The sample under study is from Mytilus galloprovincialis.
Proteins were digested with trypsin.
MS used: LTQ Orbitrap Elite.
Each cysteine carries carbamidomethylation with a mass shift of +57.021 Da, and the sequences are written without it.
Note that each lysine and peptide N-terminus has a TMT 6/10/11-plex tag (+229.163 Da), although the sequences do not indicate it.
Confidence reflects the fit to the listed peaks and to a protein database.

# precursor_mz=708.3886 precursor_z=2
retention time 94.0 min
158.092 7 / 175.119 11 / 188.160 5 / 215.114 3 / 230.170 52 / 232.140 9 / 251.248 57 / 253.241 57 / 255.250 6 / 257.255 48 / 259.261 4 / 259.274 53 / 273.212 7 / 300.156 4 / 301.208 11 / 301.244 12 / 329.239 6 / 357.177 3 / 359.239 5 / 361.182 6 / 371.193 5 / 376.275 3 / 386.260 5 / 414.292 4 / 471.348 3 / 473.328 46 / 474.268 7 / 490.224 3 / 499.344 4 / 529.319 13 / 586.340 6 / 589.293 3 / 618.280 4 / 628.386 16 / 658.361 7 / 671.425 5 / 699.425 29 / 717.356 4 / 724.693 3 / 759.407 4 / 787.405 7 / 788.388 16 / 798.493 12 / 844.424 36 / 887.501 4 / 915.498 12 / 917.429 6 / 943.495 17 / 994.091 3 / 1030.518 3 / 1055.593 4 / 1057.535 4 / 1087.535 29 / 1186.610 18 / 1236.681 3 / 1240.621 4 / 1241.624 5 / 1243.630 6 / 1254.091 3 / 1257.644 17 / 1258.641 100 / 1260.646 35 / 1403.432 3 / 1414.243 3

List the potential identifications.
1. VGLEAVQEEGR [0.99]

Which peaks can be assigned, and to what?
158.092	y_1-NH3
175.119	y_1
215.114	y_2-NH3
230.170	cleaved tag
232.140	y_2
300.156	int GLE
301.244	a_1
329.239	b_1
357.177	int VQE
361.182	y_3
371.193	int GLEA
386.260	b_2
471.348	a_3
490.224	y_4
499.344	b_3
618.280	y_5
628.386	b_4
671.425	a_5
699.425	b_5
717.356	y_6
788.388	y_7
798.493	b_6
917.429	y_8
1030.518	y_9
1055.593	b_8
1087.535	y_10

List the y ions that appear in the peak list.
y1, y2, y3, y4, y5, y6, y7, y8, y9 and y10.

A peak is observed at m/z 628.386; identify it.
m/z: 628.386 | Ion: b_4 | Description: the first 4 residues (VGLE), charge 1+

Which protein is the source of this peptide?
PLAT domain-containing protein (MGAL_10B034120, A0A8B6ER29), residues 647 to 657.